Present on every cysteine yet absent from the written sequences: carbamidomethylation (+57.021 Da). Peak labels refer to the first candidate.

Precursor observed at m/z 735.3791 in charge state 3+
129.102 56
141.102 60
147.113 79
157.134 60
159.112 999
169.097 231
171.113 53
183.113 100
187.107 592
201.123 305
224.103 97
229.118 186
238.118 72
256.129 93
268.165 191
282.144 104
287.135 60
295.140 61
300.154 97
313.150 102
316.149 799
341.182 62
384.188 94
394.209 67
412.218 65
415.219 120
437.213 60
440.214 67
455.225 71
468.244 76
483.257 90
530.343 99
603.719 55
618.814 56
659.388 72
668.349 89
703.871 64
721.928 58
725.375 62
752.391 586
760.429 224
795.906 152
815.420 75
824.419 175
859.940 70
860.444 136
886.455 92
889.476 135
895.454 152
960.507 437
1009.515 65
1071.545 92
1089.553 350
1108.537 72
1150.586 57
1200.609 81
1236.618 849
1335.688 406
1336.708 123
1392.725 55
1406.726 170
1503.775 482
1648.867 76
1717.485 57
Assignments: y1 at 147.11 | y5 at 530.34 | y6 at 659.39 | y7 at 760.43 | y8 at 889.48 | y9 at 960.51 | y10 at 1089.55 | y11 at 1236.62 | y11^2 at 618.81 | y12 at 1335.69 | y12^2 at 668.35 | y13 at 1406.73 | y13^2 at 703.87 | y14 at 1503.78 | y14^2 at 752.39 | y15^2 at 795.91 | y16^2 at 824.42 | y17^2 at 859.94 | y18^2 at 895.45 | y20^2 at 1009.52 | b2 at 187.11 | b3 at 316.15 | b4 at 415.22 | y1-H2O at 129.10 | y10-H2O at 1071.55 | y16-H2O^2 at 815.42 | y18-H2O^2 at 886.46 | b2-H2O at 169.10 | b5-H2O at 468.24 | a2 at 159.11 | internal VA at 171.11 | internal VE-CO at 201.12 | internal VE at 229.12 | internal SPA-H2O at 238.12 | internal SPA at 256.13 | internal PAV at 268.17 | internal EVA-H2O at 282.14 | internal AAGS at 287.14 | internal EVA at 300.15 | internal AGSP at 313.15 | y17^2+i at 860.44
Proposed peptide: SVEVAAGSPAVFEAETERAGVK
Chance of being right: 99%
Mods: none
Molecular formula: C95H154N26O34
Error: +1.5 ppm
Backbone bonds with an ion: 17 of 21
Protein: Myosin-binding protein C, cardiac-type (MYBPC3, Q14896)
Residues: 18-39
Organism: Homo sapiens
Observed mass: 2203.115 Da

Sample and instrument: The biological material was derived from Homo sapiens. Sample conditions: clinical group: histologically normal; time: fetal; material: heart; extract: basic reversed-phase peptide fractionation; method: basic reversed-phase fractionation, LTQ Orbitrap Elite; fraction: 27. Enzymatic digestion was performed using trypsin. How were the ions fragmented? By HCD.